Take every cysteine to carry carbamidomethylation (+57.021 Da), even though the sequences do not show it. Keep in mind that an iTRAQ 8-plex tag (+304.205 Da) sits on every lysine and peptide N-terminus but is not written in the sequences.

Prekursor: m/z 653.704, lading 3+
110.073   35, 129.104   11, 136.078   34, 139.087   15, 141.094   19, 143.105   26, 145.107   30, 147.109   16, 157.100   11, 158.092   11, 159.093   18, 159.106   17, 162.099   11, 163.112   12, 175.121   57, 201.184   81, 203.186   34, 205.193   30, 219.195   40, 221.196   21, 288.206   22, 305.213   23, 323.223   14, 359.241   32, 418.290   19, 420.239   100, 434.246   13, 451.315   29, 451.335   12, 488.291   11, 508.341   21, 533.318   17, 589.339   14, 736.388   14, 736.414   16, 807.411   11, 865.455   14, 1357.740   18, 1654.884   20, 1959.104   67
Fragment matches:
y1 175.121
y2 288.206
y3 359.241
y4 488.291
y5 589.339
y6 736.388
y7 865.455
b1 420.239
b2 533.318
b7(2+) 736.414
y1-NH3 158.092
b9-NH3 1654.884
precursor 1959.104
whole tag 305.213
Proposed peptides:
1. DLKEEFTEALR: 99%
Modified residues: only the fixed ones; Explained intensity: 41%; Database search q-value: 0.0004; From protein: Tripeptidyl-peptidase 2 (TPP2, A0ABI7WPX7); Residues: 1029-1039; Measured neutral mass: 1958.090 Da; Residues the ladder does not order: K3-E4

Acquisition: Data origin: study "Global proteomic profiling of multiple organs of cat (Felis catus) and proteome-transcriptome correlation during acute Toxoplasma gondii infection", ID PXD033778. The sample originates from Felis catus. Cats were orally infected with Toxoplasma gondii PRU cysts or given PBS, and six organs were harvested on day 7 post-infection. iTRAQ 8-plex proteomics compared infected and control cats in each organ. Conditions of this sample: time: 7 days post-infection. Peptides were generated by digestion with trypsin. The peptides were measured on TripleTOF 5600.